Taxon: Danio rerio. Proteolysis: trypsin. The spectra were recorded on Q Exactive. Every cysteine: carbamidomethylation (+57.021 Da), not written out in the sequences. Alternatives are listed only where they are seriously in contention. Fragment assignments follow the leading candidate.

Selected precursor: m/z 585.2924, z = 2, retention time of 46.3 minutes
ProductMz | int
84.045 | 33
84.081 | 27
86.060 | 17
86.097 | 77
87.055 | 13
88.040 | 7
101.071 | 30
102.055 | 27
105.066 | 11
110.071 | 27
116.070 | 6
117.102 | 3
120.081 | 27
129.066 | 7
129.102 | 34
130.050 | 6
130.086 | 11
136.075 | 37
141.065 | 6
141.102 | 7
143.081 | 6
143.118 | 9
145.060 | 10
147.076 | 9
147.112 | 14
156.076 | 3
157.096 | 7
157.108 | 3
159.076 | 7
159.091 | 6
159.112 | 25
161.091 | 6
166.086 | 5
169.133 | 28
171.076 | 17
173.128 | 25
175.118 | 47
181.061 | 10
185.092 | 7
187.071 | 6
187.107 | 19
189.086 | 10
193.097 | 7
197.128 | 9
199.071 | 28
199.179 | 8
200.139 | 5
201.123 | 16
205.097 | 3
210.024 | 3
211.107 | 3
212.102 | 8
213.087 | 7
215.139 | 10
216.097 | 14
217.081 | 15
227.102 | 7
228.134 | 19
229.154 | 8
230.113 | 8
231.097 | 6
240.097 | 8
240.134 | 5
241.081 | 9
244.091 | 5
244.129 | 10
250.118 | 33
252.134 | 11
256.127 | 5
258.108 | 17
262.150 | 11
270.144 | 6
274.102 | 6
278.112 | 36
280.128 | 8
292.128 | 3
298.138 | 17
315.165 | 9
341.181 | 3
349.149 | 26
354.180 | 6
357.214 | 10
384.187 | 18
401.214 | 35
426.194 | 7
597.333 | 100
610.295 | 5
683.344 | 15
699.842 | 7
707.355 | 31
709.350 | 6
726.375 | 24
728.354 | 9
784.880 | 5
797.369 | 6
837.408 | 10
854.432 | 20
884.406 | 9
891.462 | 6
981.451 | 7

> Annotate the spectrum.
{"175.118": "y1", "401.214": "y3", "597.333": "y5", "726.375": "y6", "854.432": "y7", "217.081": "b2", "157.108": "y1-18", "384.187": "y3-17", "709.350": "y6-17", "837.408": "y7-17", "199.071": "b2-18", "298.138": "b3-18", "426.194": "b4-18", "102.055": "a1", "189.086": "a2", "315.165": "int SVQ", "84.045": "imm E-18", "101.071": "imm Q"}

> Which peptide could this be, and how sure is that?
ESVQEPVPER
Est. probability: 99%